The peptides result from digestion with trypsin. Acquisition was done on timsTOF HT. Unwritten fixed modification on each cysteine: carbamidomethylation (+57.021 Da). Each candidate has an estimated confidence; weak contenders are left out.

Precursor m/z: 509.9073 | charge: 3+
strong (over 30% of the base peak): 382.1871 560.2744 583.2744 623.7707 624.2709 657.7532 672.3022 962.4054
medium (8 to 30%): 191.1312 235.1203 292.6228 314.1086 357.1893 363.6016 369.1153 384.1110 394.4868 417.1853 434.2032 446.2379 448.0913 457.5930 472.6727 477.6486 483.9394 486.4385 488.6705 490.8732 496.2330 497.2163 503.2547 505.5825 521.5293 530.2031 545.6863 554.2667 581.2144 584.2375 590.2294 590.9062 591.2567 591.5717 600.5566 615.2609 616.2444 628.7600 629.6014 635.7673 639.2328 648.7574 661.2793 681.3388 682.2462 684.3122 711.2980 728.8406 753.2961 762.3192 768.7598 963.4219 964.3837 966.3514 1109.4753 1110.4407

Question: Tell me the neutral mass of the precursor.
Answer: In daltons, 1526.700, from (m/z − 1.00728) × 3.

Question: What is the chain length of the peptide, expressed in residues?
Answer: Peptide length = 13 residues.

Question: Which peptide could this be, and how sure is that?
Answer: ALPHFDYTSDFSK - firm

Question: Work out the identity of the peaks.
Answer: 672.3022 y11^2+; 624.2709 y10^2+ 13C; 583.2744 y5; 623.7707 y10^2+; 962.4054 y8; 382.1871 int PHF; 684.3122 y6; 1109.4753 y9; 681.3388 b6; 615.2609 y10-NH3^2+; 497.2163 int PHFD; 496.2330 y4; 728.8406 y12^2+

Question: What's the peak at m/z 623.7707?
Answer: m/z 623.7707 is due to y10^2+, that is, the last 10 residues (HFDYTSDFSK), charge 2+.

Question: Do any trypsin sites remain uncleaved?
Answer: No site was missed.